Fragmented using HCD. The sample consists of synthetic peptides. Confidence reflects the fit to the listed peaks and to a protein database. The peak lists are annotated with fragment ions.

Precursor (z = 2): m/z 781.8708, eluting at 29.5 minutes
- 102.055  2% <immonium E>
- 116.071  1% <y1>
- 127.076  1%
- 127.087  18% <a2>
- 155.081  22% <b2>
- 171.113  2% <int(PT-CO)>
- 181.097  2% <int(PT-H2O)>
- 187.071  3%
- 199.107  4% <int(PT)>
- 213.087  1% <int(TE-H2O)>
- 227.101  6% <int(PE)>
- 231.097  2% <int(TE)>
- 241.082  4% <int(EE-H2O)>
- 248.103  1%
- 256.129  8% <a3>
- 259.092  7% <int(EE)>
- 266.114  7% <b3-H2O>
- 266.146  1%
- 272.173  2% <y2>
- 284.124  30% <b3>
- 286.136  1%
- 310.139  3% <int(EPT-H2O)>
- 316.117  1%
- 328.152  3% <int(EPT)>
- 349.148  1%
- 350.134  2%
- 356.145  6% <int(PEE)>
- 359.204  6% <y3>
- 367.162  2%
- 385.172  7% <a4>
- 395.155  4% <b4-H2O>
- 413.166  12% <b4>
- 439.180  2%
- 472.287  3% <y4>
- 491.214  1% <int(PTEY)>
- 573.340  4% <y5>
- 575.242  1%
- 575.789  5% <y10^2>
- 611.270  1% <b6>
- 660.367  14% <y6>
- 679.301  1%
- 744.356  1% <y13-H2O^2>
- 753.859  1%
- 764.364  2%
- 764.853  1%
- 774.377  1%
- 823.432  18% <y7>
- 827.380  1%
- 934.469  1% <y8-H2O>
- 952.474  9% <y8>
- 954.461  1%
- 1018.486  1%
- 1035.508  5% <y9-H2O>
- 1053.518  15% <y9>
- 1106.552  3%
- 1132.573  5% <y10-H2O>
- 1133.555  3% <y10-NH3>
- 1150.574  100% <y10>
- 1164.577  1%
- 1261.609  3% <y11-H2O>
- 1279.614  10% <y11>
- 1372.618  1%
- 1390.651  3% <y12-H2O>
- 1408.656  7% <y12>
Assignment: GPEEPTEYSTISRP
Match probability: 99%
Formula: C67H103N17O26; Matched intensity: 92%; Backbone bonds with an ion: 12 of 13; Neutral mass: 1561.727 Da; Order not shown by the fragments: G1-P2